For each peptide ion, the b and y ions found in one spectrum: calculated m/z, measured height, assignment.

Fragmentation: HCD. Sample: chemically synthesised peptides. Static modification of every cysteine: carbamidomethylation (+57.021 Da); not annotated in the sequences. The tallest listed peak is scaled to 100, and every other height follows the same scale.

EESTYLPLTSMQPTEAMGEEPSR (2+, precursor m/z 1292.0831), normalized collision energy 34
{175.119, 30} (y1)
{259.092, 10} (b2)
{359.204, 24} (y3)
{488.246, 17} (y4)
{674.310, 16} (y6)
{1203.531, 100} (y11)
{1331.590, 25} (y12)
{1549.662, 25} (y14)
{1650.710, 22} (y15)
{1860.847, 69} (y17)

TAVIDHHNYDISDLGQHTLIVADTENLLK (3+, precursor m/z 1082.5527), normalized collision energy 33
{147.113, 100} (y1)
{173.092, 34} (b2)
{187.144, 37} (y3^2+)
{244.166, 47} (y4^2+)
{260.197, 40} (y2)
{272.160, 50} (b3)
{487.324, 41} (y4)
{888.432, 48} (b8)
{903.478, 35} (y8)
{940.510, 28} (y17^2+)
{1002.547, 65} (y9)
{1009.472, 43} (b18^2+)
{1066.014, 45} (b19^2+)
{1115.631, 49} (y10)
{1122.556, 68} (b20^2+)
{1207.609, 43} (b22^2+)
{1228.715, 65} (y11)
{1279.607, 44} (b11)
{1329.762, 43} (y12)
{1373.693, 58} (y24^2+)
{1481.666, 40} (b13)

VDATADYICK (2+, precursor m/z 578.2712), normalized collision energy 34
{147.113, 22} (y1)
{215.103, 99} (b2)
{286.140, 21} (b3)
{307.143, 100} (y2)
{387.187, 5} (b4)
{420.228, 34} (y3)
{583.291, 37} (y4)
{698.318, 36} (y5)
{769.355, 57} (y6)
{870.403, 40} (y7)
{941.440, 57} (y8)
{1056.467, 50} (y9)

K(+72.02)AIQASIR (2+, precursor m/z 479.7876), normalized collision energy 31
{175.119, 100} (y1)
{272.160, 47} (b2)
{288.203, 3} (y2)
{336.190, 3} (b6^2+)
{344.211, 7} (y6^2+)
{375.235, 12} (y3)
{446.272, 26} (y4)
{574.331, 38} (y5)
{584.340, 5} (b5)
{687.415, 53} (y6)
{758.452, 32} (y7)

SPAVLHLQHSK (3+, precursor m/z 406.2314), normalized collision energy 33
{147.113, 42} (y1)
{185.092, 33} (b2)
{234.145, 64} (y2)
{256.129, 21} (b3)
{371.204, 65} (y3)
{375.206, 97} (y6^2+)
{431.748, 37} (y7^2+)
{481.283, 29} (y8^2+)
{499.262, 47} (y4)
{516.801, 50} (y9^2+)
{612.346, 100} (y5)
{749.405, 75} (y6)
{862.489, 54} (y7)

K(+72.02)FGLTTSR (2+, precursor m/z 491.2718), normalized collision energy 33
{175.119, 19} (y1)
{262.151, 2} (y2)
{310.176, 1} (b5^2+)
{348.192, 7} (b2)
{363.199, 4} (y3)
{405.213, 13} (b3)
{464.246, 18} (y4)
{577.330, 9} (y5)
{634.352, 100} (y6)
{781.420, 41} (y7)

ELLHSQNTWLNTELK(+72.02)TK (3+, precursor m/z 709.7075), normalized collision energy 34
{147.113, 36} (y1)
{243.134, 15} (b2)
{248.160, 29} (y2)
{396.229, 8} (y6^2+)
{448.277, 63} (y3)
{462.233, 12} (b8^2+)
{493.277, 17} (b4)
{561.361, 54} (y4)
{580.309, 10} (b5)
{690.403, 42} (y5)
{708.367, 17} (b6)
{791.451, 62} (y6)
{822.410, 37} (b7)
{905.494, 100} (y7)
{923.458, 81} (b8)
{1018.578, 74} (y8)
{1109.537, 33} (b9)
{1204.657, 15} (y9)
{1222.621, 13} (b10)
{1336.664, 4} (b11)

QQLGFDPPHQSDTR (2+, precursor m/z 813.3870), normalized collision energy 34
{175.119, 9} (y1)
{257.124, 12} (b2)
{276.167, 32} (y2)
{370.208, 3} (b3)
{469.228, 23} (y8^2+)
{478.226, 2} (y4)
{606.284, 7} (y5)
{743.343, 7} (y6)
{840.396, 9} (y7)
{937.449, 100} (y8)
{1052.476, 3} (y9)
{1256.565, 6} (y11)
{1369.650, 6} (y12)

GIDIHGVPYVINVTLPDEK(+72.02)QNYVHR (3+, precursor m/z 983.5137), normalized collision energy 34
{171.113, 2} (b2)
{175.119, 10} (y1)
{286.140, 7} (b3)
{297.156, 12} (b6^2+)
{312.178, 10} (y2)
{395.216, 1} (b8^2+)
{399.224, 1} (b4)
{411.246, 7} (y3)
{476.748, 3} (b9^2+)
{508.767, 1} (y7^2+)
{526.282, 8} (b10^2+)
{536.283, 6} (b5)
{573.289, 2} (y8^2+)
{574.310, 4} (y4)
{582.824, 4} (b11^2+)
{593.304, 10} (b6)
{630.802, 2} (y9^2+)
{639.846, 2} (b12^2+)
{679.328, 20} (y10^2+)
{688.353, 8} (y5)
{689.380, 3} (b13^2+)
{692.373, 43} (b7)
{735.870, 3} (y11^2+)
{739.904, 1} (b14^2+)
{789.425, 2} (b8)
{816.411, 9} (y6)
{952.489, 17} (b9)
{1016.527, 10} (y7)
{1051.557, 36} (b10)
{1145.570, 16} (y8)
{1164.641, 15} (b11)
{1260.597, 8} (y9)
{1278.684, 8} (b12)
{1357.650, 100} (y10)
{1377.753, 3} (b13)
{1470.734, 13} (y11)
{1478.800, 2} (b14)
{1571.781, 17} (y12)
{1591.884, 2} (b15)
{1670.850, 2} (y13)
{1784.893, 4} (y14)
{1897.977, 1} (y15)

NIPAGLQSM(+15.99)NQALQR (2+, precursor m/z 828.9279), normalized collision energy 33
{175.119, 41} (y1)
{228.134, 25} (b2)
{303.178, 25} (y2)
{325.187, 8} (b3)
{416.262, 13} (y3)
{453.246, 10} (b5)
{487.299, 19} (y4)
{615.357, 13} (y5)
{715.364, 100} (y13^2+)
{729.400, 20} (y6)
{876.436, 11} (y7)
{963.468, 59} (y8)
{1091.526, 43} (y9)
{1204.610, 10} (y10)
{1261.632, 26} (y11)
{1332.669, 17} (y12)
{1429.722, 51} (y13)

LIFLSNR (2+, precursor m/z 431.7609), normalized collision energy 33
{175.119, 11} (y1)
{227.175, 12} (b2)
{289.162, 2} (y2)
{374.244, 1} (b3)
{376.194, 19} (y3)
{489.278, 22} (y4)
{636.346, 100} (y5)
{749.430, 9} (y6)

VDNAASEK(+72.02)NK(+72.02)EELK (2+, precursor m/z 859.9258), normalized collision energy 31
{147.113, 52} (y1)
{215.103, 32} (b2)
{260.197, 30} (y2)
{329.146, 51} (b3)
{389.239, 15} (y3)
{400.183, 49} (b4)
{444.209, 3} (b8^2+)
{471.220, 10} (b5)
{501.230, 1} (b9^2+)
{518.282, 25} (y4)
{558.252, 11} (b6)
{581.304, 2} (y8^2+)
{601.288, 1} (b10^2+)
{624.820, 2} (y9^2+)
{695.857, 2} (y11^2+)
{718.398, 22} (y5)
{752.878, 2} (y12^2+)
{786.873, 3} (b13^2+)
{832.441, 44} (y6)
{887.411, 1} (b8)
{1001.453, 1} (b9)
{1032.557, 37} (y7)
{1161.600, 35} (y8)
{1201.570, 10} (b10)
{1248.632, 100} (y9)
{1319.669, 56} (y10)
{1390.706, 11} (y11)
{1504.749, 2} (y12)
{1619.776, 1} (y13)

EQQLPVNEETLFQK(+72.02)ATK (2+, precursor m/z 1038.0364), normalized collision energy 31
{147.113, 18} (y1)
{248.160, 7} (y2)
{258.108, 28} (b2)
{319.198, 14} (y3)
{386.167, 100} (b3)
{499.251, 37} (b4)
{647.372, 13} (y5)
{690.854, 3} (y11^2+)
{788.914, 18} (y13^2+)
{794.441, 21} (y6)
{809.415, 3} (b7)
{845.457, 4} (y14^2+)
{907.525, 11} (y7)
{909.486, 4} (y15^2+)
{914.460, 1} (b15^2+)
{938.458, 5} (b8)
{1008.572, 6} (y8)
{1067.500, 4} (b9)
{1137.615, 43} (y9)
{1168.548, 1} (b10)
{1266.658, 5} (y10)
{1380.701, 17} (y11)
{1428.701, 2} (b12)
{1556.759, 6} (b13)
{1576.822, 83} (y13)
{1689.906, 4} (y14)

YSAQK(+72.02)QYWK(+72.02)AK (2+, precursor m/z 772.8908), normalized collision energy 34
{147.113, 67} (y1)
{218.150, 75} (y2)
{251.103, 36} (b2)
{418.266, 85} (y3)
{604.345, 77} (y4)
{767.409, 81} (y5)
{895.467, 65} (y6)
{1095.583, 100} (y7)
{1294.679, 20} (y9)